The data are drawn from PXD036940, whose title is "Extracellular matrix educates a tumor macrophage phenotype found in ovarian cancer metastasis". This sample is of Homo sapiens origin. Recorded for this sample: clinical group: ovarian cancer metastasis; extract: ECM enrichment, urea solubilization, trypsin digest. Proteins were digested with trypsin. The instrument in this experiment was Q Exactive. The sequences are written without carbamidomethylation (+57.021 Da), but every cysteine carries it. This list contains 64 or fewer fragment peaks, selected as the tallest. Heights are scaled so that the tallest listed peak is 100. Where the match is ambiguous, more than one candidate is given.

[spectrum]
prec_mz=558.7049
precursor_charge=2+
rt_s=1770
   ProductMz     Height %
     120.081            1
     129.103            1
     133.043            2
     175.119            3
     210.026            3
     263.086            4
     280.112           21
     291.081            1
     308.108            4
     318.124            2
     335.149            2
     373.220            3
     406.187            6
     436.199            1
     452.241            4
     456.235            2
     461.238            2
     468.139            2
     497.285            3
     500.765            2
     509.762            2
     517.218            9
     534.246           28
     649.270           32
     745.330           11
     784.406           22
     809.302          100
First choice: CFCDQACR
ID confidence: very high
Chemical formula: C42H65N15O15S3
Mass error: +0.5 ppm
Organism: Homo sapiens
Termini: one end was not made by the enzyme
Order not shown by the fragments: C1-F2
Peak assignments: 120.081: imm(F) | 133.043: a(1) | 175.119: y(1) | 280.112: a(2) | 308.108: b(2) | 318.124: y(2)-NH3 | 335.149: y(2) | 406.187: y(3) | 468.139: b(3) | 517.218: y(4)-NH3 | 534.246: y(4) | 649.270: y(5) | 809.302: y(6)